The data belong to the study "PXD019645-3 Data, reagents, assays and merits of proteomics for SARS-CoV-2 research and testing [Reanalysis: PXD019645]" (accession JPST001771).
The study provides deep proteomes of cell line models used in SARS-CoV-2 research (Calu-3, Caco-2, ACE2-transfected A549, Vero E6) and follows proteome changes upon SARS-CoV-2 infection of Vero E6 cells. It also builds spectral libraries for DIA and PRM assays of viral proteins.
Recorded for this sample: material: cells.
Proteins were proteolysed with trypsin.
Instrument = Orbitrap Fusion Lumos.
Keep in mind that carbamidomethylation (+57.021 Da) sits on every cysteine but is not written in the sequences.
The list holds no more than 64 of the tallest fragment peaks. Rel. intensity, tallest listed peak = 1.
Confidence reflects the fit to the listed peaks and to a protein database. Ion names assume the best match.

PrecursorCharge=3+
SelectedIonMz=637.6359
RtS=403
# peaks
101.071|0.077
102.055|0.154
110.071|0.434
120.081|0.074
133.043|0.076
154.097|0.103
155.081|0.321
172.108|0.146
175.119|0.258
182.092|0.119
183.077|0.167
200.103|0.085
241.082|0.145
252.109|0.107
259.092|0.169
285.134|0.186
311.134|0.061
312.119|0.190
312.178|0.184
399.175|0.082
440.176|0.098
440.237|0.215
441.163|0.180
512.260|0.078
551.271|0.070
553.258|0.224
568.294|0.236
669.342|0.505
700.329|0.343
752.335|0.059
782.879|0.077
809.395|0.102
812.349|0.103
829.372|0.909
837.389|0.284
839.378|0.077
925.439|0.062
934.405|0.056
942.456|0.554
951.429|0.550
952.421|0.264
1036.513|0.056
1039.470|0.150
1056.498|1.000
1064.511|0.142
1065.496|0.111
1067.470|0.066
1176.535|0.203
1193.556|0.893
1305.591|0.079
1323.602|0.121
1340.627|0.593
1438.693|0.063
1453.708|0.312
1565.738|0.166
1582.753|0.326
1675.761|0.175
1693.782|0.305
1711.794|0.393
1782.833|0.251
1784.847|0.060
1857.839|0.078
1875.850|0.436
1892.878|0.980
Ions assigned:
175.119: y1 +R
312.178: y2 +H
440.237: y3 +Q
568.294: y4 +Q
669.342: y5 +T
829.372: y6 +C
942.456: y7 +L
1056.498: y8 +N
1193.556: y9 +H
1340.627: y10 +F
1453.708: y11 +L
1582.753: y12 +E
1711.794: y13 +E
1782.833: y14 +A
200.103: b2 +QA
551.271: y4-17
812.349: y6-17
1039.470: y8-17
1176.535: y9-17
1323.602: y10-17
1565.738: y12-17
782.879: y12-18(2+)
1693.782: y13-18
182.092: b2-18
183.077: b2-17
311.134: b3-18
312.119: b3-17
440.176: b4-18
441.163: b4-17
553.258: b5-18
700.329: b6-18
837.389: b7-18
951.429: b8-18
952.421: b8-17
1064.511: b9-18
1065.496: b9-17
101.071: a1
172.108: a2
241.082: internal EE-18
252.109: internal HN
259.092: internal EE
285.134: internal FH
399.175: internal FHN
512.260: internal LFHN
102.055: imm E
110.071: imm H
120.081: imm F
133.043: imm C(cam)
Ranked matches: {"QAEELFHNLCTQQHR": "99%"}
PTMs: only the fixed ones
Calculated mass: 1909.8853 Da
Error: +0.3 ppm
Explained intensity: 82%
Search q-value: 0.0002
Precursor neutral mass: 1909.886 Da
Residues the ladder does not order: none